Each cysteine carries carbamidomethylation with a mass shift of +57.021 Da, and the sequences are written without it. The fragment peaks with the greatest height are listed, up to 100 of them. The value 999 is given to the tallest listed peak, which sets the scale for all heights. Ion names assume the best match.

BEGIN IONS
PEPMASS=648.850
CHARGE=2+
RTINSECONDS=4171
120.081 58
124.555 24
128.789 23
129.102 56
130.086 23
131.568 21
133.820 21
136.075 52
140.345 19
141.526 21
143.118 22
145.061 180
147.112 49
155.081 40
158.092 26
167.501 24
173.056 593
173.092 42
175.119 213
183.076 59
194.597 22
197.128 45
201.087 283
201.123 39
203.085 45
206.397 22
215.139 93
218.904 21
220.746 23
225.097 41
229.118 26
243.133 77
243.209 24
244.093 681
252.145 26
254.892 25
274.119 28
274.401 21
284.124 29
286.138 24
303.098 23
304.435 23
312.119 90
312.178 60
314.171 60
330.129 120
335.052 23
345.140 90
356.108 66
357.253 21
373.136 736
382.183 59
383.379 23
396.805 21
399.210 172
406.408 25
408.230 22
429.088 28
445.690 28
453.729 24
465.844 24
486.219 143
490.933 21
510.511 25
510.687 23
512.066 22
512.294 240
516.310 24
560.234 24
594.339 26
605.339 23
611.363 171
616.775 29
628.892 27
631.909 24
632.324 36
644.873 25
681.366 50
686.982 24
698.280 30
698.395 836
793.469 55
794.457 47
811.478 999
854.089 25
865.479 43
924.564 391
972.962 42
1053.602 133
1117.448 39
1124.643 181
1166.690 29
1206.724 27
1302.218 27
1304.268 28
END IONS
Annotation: 811.478 -> y7, 698.395 -> y6, 373.136 -> b3, 244.093 -> b2, 173.056 -> b1, 924.564 -> y8, 201.087 -> internal-AE, 512.294 -> y4, 175.119 -> y1, 1124.643 -> y10, 145.061 -> a1, 399.210 -> y3, 611.363 -> y5, 486.219 -> b4, 1053.602 -> y9, 215.139 -> internal-EI-CO, 345.140 -> a3, 243.133 -> internal-EI, 314.171 -> internal-AEI, 312.178 -> y2, 183.076 -> internal-AE-H2O, 382.183 -> y3-NH3, 793.469 -> y7-H2O, 681.366 -> y6-NH3, 794.457 -> y7-NH3, 173.092 -> internal-AE-CO, 225.097 -> internal-SH, 201.123 -> internal-LS, 158.092 -> y1-NH3, 594.339 -> y5-NH3
Peptide call: [+43.0058]-EAEILSVLSHR (0.99)
PTMs: carbamylation on the N-terminus
Formula: C55H93N17O19
Calculated mass: 1295.6834 Da
Matched intensity: 77%
Cleavages seen: 10 of 10
Taxon: Homo sapiens
Order not shown by the fragments: none

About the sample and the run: The analysed material came from Homo sapiens. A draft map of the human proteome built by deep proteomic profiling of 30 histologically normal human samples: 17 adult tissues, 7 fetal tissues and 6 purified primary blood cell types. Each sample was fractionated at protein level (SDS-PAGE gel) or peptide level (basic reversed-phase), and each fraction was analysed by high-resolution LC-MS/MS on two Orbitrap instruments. Experimental condition: clinical group: histologically normal; time: adult; material: esophagus; extract: basic reversed-phase peptide fractionation; method: basic reversed-phase fractionation, LTQ Orbitrap Elite; fraction: 19. Protease: trypsin. MS/MS fragmentation: HCD.